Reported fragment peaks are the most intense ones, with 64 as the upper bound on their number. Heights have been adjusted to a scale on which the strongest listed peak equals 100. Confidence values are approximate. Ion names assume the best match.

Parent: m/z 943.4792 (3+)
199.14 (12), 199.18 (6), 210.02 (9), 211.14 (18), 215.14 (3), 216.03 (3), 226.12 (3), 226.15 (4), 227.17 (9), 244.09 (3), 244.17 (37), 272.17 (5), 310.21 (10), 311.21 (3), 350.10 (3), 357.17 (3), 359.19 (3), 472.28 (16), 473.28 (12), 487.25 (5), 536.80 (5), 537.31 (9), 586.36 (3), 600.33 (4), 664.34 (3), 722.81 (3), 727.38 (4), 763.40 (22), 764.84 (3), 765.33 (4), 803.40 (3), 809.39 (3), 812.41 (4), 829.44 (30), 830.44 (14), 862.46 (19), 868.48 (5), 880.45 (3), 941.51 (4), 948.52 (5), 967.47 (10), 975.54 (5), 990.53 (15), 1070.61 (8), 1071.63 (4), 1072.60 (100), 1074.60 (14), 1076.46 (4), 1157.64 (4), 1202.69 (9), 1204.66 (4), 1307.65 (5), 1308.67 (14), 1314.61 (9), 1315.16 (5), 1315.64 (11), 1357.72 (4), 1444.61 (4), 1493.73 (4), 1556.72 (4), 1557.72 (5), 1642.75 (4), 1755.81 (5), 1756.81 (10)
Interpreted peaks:
| m/z | ion |
|---|---|
| 244.17 | y2 +PK |
| 359.19 | y3 +D |
| 487.25 | y4 +Q |
| 600.33 | y5 +I |
| 763.40 | y6 +Y |
| 862.46 | y7 +V |
| 975.54 | y8 +L |
| 1072.60 | y9 +P |
| 536.80 | y9²⁺ |
| 1315.16 | y22²⁺ |
| 199.14 | b2 +VV |
| 765.33 | b13²⁺ |
| 1642.75 | b14 +L |
| 1755.81 | b15 +I |
| 226.15 | y2-H2O |
| 310.21 | int PLV |
| 350.10 | int SM[Oxidation]D |
| 473.28 | int PLVY |
| 586.36 | int PLVYI |
| 537.31 | y9²⁺ M+1 |
| 1756.81 | b15 M+1 |
Proposed peptides:
1) VVSM[Oxidation]DEN[Deamidated]FHPLNELIPLVYIQDPK at M+1 (tentative, 45%)
2) VVSM[Oxidation]DENFHPLN[Deamidated]ELIPLVYIQDPK at M+1 (tentative, 40%)
Organism: Homo sapiens

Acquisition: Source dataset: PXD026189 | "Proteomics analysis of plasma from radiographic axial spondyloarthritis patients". Species sampled: Homo sapiens. Conditions of this sample: material: depleted plasma; time: baseline; treatment: none (pre-treatment); clinical group: axial spondyloarthritis, non-responder. Digested with trypsin. The mass spectrometer used for acquisition was Q Exactive HF.